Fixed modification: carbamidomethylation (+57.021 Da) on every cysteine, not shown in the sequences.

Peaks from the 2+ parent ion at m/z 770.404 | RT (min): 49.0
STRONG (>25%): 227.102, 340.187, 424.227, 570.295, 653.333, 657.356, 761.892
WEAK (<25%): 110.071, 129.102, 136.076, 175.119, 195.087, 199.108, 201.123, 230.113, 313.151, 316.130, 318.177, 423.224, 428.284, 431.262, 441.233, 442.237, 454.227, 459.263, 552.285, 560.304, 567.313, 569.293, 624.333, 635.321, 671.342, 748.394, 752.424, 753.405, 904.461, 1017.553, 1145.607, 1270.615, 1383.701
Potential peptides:
#1 RINQTYQLQYGR 99%
PTMs: none
Chemical formula: C67H106N22O20
Monoisotopic mass: 1538.7954 Da
Bond coverage: 6 of 11
Source protein: Annexin A4 (ANXA4, P13214)
Organism: Bos taurus
Precursor neutral mass: 1538.793 Da
Order taken from the database: N3-Q7, Y10-G11
What each peak is: 136.076 (imm(Y)) | 175.119 (y1) | 761.892 (p-17^2) | 904.461 (b7) | 1017.553 (b8) | 1145.607 (b9) | 1270.615 (y10) | 1383.701 (y11)

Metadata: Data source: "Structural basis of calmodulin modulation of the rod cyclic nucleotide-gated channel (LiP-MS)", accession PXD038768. The sample was prepared from Bos taurus. Rod outer segments in LiP buffer, calmodulin titration, 5 min proteinase K or water, boiled, deoxycholate, TCEP/iodoacetamide, trypsin/Lys-C, C18 cleanup; Easy-nLC 1200 C18 120 min gradient, Orbitrap Exploris 480, 41-window DIA; pooled DDA for library. Experimental condition: material: rod outer segment membranes. Peptides were produced with trypsin as the protease. Acquisition details: instrument Orbitrap Exploris 480, fragmentation HCD.